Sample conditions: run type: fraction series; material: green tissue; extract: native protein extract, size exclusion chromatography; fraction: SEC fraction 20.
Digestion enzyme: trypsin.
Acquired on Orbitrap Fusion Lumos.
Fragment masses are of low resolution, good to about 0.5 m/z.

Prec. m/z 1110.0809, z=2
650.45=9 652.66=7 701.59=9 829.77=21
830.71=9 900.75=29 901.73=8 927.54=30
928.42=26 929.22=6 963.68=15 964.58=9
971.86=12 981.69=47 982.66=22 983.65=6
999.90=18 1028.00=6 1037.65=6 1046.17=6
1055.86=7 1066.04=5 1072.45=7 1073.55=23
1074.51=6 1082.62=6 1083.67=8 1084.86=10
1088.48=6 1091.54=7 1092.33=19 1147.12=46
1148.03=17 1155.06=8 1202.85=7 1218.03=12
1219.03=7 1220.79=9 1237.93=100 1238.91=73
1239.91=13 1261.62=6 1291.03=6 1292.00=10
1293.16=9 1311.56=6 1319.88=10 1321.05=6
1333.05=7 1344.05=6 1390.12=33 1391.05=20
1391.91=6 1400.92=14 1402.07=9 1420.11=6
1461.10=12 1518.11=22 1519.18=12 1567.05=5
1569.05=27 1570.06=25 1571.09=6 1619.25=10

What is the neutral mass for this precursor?
Mass (neutral) 2218.147 Da, computed as (m/z − 1.00728) × 2.

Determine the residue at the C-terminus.
The residue is lysine (K).

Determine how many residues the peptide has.
Residues: 23.

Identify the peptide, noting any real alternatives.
{"VDAVDTTGAGDAFVAGALTQLVK": "99%"}

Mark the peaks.
mz,ion
701.59,y6
829.77,y8
900.75,y9
999.90,y10
1147.12,y11
1218.03,y12
1333.05,y13
1390.12,y14
1461.10,y15
1518.11,y16
1619.25,y17
1073.55,b12
1220.79,b13
1319.88,b14
1055.86,b12-H2O
1202.85,b13-H2O
901.73,y9 M+1
1074.51,b12 M+1
1148.03,y11 M+1
1219.03,y12 M+1
1321.05,b14 M+1
1519.18,y16 M+1

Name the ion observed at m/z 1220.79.
The signal at m/z 1220.79 is annotated b13: the first 13 residues (VDAVDTTGAGDAF), charge 1+.

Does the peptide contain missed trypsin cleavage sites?
Zero.